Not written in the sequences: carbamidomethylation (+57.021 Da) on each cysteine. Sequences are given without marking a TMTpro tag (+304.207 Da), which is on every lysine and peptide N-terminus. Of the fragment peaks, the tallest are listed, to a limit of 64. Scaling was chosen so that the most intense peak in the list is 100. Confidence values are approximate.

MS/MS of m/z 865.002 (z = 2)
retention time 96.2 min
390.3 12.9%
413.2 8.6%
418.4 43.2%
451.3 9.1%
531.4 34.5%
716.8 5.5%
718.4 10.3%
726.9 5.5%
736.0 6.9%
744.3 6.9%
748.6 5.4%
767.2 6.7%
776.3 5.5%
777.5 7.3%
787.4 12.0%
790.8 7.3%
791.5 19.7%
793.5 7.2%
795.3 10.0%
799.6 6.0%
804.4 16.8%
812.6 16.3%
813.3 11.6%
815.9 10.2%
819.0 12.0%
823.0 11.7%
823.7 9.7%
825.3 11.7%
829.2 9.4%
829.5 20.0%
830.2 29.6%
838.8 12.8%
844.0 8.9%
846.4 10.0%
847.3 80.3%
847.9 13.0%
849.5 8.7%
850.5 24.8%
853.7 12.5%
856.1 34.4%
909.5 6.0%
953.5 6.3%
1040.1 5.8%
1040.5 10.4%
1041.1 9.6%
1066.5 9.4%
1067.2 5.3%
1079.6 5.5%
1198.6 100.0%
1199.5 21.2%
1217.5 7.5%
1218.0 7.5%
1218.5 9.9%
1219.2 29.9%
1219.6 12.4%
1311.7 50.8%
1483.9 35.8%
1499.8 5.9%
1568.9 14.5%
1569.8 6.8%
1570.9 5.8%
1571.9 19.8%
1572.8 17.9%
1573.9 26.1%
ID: ILPGPSSLWLDAR
Match confidence: fairly confident
Competing matches: -
Calculated mass: 1727.9895 Da
Matched intensity: 32%
Cleavages seen: 3 of 12
Observed mass: 1727.989 Da
Order not fixed by the main ion series: P3-D11, A12-R13
Identified fragments:
a1	390.3
b1	418.4
b2	531.4
precursor-H2O 2+	856.1
y11	1198.6
y11 iso1	1199.5
y12	1311.7
b11	1483.9

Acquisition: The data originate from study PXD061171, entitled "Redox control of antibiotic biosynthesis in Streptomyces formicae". Sampled organism(s): Streptomyces formicae. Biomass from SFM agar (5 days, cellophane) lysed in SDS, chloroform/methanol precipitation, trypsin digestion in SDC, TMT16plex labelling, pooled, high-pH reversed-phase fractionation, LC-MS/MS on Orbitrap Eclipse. Sample details: material: whole-cell biomass; medium: SFM agar; time: 5 days growth. The digestion used trypsin. Spectra were acquired by CID fragmentation; the instrument was Orbitrap Eclipse. Expect fragment mass errors of up to 0.5 m/z.